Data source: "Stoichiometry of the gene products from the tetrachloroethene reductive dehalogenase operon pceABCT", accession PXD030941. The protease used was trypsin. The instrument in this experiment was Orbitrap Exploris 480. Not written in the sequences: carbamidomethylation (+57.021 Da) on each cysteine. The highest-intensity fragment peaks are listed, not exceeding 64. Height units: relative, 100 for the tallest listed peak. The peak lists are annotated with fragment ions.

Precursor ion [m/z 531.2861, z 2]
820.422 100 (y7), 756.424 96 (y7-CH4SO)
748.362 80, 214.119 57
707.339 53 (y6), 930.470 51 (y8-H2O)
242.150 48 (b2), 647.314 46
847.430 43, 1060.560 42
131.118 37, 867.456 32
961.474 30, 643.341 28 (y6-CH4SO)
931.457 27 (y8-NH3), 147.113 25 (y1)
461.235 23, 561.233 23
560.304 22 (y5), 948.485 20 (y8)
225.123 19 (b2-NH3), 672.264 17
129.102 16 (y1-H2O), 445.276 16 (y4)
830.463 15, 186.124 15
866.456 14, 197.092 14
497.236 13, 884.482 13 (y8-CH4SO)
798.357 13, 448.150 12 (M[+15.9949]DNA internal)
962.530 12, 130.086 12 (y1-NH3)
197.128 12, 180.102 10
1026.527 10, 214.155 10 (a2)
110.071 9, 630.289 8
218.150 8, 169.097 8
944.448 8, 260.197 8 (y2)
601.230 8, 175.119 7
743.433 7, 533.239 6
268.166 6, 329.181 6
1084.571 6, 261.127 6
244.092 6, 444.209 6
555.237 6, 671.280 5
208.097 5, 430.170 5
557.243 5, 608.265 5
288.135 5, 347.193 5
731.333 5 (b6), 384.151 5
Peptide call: IQIM[+15.9949]DNAIK (99%)
Mods: oxidation on M4
Calculated mass: 1060.5587 Da
Precursor error: -1.0 ppm
Explained intensity: 45%
Backbone bonds with an ion: 8 of 8
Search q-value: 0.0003
Residues whose order the peaks leave open: none